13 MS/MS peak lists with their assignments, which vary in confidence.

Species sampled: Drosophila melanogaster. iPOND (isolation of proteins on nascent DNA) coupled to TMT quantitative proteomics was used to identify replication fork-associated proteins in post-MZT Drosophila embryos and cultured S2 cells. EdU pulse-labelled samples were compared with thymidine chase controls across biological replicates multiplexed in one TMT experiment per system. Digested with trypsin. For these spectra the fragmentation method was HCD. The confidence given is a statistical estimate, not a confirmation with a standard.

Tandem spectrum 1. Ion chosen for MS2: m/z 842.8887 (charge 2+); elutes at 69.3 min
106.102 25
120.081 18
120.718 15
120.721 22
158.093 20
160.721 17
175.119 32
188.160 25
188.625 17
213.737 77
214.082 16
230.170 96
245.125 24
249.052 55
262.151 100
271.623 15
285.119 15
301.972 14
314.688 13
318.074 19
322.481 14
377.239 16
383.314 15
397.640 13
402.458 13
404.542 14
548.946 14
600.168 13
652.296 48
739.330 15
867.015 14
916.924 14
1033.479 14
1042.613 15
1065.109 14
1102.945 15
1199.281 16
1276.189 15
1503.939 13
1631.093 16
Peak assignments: y1 (175.119) | y2 (262.151) | y9 (1033.479) | b1 (377.239) | b3 (652.296) | b4 (739.330) | y1-NH3 (158.093) | y2-NH3 (245.125) | F immonium (120.081) | whole tag (230.170)
Possible sequences: {"(+229.16)-FC(+57.02)DSPTEELDSR": "very likely"}
Precursor mass error: +0.9 ppm | Cleavages seen: 5 of 11 | Residues the ladder does not order: C2-D3, P5-D10

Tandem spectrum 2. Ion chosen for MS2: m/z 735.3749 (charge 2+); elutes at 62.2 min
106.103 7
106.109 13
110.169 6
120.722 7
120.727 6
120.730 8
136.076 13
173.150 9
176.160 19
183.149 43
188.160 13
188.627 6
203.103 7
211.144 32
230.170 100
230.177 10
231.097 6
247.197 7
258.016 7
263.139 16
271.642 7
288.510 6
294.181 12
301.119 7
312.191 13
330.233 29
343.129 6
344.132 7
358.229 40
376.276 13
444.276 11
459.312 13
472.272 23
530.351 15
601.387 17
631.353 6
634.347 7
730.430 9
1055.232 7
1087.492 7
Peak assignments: no ion series assigned
Possible sequences: unidentified

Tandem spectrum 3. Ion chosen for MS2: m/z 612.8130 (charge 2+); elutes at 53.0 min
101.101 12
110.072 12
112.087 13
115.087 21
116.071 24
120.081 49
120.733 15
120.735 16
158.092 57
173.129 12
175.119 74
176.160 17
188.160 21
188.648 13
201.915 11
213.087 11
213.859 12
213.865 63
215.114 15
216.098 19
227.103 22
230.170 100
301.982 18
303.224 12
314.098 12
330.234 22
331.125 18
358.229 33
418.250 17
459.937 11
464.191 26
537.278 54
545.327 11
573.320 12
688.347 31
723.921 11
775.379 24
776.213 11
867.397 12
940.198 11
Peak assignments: y1 (175.119) | y5 (537.278) | y8 (867.397) | b1 (358.229) | b3 (573.320) | b4 (688.347) | b5 (775.379) | y1-NH3 (158.092) | y2-NH3 (215.114) | a1 (330.234) | a3 (545.327) | int(SQ) (216.098) | int(SQD) (331.125) | R-NH3 immonium (112.087) | F immonium (120.081) | whole tag (230.170)
Possible sequences: {"(+229.16)-QSQDSFAGR": "likely"}

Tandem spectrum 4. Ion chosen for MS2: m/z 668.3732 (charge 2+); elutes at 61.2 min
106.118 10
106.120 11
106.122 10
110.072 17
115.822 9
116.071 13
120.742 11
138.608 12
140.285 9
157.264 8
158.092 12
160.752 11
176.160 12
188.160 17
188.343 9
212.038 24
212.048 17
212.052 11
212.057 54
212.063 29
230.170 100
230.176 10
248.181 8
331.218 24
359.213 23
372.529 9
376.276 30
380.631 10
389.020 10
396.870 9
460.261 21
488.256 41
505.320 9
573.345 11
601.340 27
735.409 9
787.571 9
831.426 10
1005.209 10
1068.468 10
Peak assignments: y1 (376.276) | y2 (505.320) | y4 (735.409) | b1 (359.213) | b2 (488.256) | b3 (601.340) | b5 (831.426) | a1 (331.218) | a2 (460.261) | a3 (573.345) | whole tag (230.170)
Possible sequences: {"(+229.16)-EELTEEK(+229.16)": "likely"}

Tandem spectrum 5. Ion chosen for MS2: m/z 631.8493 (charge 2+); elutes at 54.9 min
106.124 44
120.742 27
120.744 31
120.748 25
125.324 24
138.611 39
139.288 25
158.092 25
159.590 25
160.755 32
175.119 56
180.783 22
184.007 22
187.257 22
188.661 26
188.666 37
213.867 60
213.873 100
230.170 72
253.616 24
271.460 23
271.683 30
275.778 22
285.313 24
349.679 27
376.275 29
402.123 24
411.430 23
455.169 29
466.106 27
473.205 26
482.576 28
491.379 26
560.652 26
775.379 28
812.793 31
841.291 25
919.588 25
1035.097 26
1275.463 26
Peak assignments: no ion series assigned
Possible sequences: none found

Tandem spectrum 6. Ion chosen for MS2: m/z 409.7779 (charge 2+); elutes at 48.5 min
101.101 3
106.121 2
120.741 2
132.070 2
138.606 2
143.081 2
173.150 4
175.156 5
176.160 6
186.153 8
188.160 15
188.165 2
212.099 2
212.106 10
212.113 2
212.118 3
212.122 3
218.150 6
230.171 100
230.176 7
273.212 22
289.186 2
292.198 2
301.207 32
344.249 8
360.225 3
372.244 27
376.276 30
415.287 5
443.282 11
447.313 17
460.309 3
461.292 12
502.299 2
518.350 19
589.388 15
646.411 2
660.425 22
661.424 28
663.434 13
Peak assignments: no ion series assigned
Possible sequences: not identified

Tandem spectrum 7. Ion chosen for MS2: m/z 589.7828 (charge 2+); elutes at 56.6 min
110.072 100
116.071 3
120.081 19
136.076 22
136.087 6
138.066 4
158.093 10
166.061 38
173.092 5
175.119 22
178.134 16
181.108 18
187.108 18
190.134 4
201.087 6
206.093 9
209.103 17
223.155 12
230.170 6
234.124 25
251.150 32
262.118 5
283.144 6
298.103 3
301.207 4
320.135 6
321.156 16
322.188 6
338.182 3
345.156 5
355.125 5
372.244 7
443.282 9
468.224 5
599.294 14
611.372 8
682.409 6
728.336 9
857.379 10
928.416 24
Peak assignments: no ion series assigned
Possible sequences: unknown

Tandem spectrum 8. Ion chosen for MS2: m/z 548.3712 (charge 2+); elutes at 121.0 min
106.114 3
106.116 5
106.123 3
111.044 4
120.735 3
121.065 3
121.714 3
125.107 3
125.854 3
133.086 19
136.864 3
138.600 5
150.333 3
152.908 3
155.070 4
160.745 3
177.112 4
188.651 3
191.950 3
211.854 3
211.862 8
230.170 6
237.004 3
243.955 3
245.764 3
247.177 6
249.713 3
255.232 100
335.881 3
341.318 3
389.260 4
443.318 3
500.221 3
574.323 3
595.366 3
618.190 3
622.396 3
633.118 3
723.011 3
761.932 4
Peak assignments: no ion series assigned
Possible sequences: no reliable match

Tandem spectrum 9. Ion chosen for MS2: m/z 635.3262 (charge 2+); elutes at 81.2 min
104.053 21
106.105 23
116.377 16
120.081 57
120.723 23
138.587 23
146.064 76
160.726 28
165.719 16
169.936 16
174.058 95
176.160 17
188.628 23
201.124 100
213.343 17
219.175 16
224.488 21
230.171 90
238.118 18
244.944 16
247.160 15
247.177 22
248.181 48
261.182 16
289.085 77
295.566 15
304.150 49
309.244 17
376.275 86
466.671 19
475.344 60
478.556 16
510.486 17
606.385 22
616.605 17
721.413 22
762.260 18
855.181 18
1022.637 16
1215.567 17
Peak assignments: y1 (376.275) | y2 (475.344) | y3 (606.385) | y4 (721.413) | b1 (174.058) | b2 (289.085) | a1 (146.064) | M immonium (104.053) | F immonium (120.081) | whole tag (230.171)
Possible sequences: {"(+42.01)-MDIFDMVK(+229.16)": "very likely"}
Precursor mass error: +2.4 ppm | Cleavages seen: 6 of 7 | Residues the ladder does not order: I3-F4

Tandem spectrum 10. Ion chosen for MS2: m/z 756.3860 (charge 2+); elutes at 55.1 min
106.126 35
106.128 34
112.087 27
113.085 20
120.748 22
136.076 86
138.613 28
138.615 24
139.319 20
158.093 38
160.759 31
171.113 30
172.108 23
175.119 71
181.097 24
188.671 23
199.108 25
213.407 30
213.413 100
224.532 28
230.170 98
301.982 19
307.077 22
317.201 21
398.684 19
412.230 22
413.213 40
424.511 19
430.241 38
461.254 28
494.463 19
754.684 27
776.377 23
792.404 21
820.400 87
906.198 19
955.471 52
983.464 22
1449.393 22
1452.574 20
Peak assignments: no ion series assigned
Possible sequences: none found

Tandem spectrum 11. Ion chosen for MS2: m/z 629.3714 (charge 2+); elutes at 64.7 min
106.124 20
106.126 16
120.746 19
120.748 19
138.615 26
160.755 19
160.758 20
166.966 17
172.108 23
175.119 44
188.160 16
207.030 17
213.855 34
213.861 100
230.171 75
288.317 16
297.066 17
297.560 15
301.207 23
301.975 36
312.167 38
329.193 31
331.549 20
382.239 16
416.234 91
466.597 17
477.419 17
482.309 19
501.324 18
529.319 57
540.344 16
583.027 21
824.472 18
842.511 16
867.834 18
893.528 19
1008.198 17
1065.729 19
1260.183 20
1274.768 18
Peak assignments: y1 (175.119) | y3 (329.193) | y8 (842.511) | b1 (301.207) | b2 (416.234) | b3 (529.319) | y3-NH3 (312.167) | a3 (501.324) | whole tag (230.171)
Possible sequences: {"(+229.16)-ADIVVTTPGR": "toss-up"}

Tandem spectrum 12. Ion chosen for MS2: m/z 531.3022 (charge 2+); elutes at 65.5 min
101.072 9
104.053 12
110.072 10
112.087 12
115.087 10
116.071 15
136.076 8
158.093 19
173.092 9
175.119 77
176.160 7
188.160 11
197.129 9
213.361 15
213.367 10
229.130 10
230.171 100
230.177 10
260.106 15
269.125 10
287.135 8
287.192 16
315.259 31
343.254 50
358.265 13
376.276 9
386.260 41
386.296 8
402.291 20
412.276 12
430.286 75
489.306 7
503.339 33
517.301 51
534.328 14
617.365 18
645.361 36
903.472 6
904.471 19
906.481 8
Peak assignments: y1 (175.119) | b1 (287.192) | b2 (386.260) | b3 (517.301) | b4 (645.361) | y1-NH3 (158.093) | y2-NH3 (287.135) | a2 (358.265) | a3 (489.306) | a4 (617.365) | Q immonium (101.072) | M immonium (104.053) | R-NH3 immonium (112.087) | whole tag (230.171)
Possible sequences: {"(+229.16)-GVMQLER": "likely"}

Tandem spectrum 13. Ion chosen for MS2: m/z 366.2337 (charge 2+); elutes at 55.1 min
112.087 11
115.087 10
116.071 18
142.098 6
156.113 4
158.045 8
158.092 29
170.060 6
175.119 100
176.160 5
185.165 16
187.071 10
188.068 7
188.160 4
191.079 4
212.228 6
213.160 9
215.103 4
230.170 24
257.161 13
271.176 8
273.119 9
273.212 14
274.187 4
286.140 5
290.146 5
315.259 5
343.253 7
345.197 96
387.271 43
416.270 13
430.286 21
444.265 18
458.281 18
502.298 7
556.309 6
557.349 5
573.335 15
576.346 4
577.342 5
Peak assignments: no ion series assigned
Possible sequences: no confident match